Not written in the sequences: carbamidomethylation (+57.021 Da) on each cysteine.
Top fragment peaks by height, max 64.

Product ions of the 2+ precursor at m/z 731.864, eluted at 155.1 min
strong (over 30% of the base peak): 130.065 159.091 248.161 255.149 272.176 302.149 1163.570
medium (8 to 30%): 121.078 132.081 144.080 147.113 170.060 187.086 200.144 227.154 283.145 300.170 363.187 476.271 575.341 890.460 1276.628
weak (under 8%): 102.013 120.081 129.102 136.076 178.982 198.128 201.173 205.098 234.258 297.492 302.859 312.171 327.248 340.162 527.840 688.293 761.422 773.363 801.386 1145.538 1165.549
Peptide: WLGSEEWVLDTK
Match confidence: 99%
PTMs: none
Calculated monoisotopic mass: 1461.7140 Da
Explained intensity: 52%
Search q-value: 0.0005
Order not shown by the fragments: G3-E5
What each peak is: 147.113 y1; 248.161 y2; 363.187 y3; 476.271 y4; 575.341 y5; 761.422 y6; 890.460 y7; 1163.570 y10; 1276.628 y11; 300.170 b2; 129.102 y1-H2O; 1145.538 y10-H2O; 272.176 a2; 159.091 immonium W

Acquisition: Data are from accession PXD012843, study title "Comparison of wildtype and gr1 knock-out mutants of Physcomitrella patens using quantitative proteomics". The specimen is from Physcomitrium patens. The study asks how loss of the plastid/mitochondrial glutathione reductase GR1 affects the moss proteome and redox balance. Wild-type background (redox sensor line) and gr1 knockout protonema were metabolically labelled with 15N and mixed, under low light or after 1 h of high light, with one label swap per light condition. Sample details: material: protonema; treatment: low light; mixed genotypes: wild type background (plastid roGFP2 sensor line) and gr1 knockout. Protease used: trypsin. Instrument: Q Exactive (fragmentation by HCD).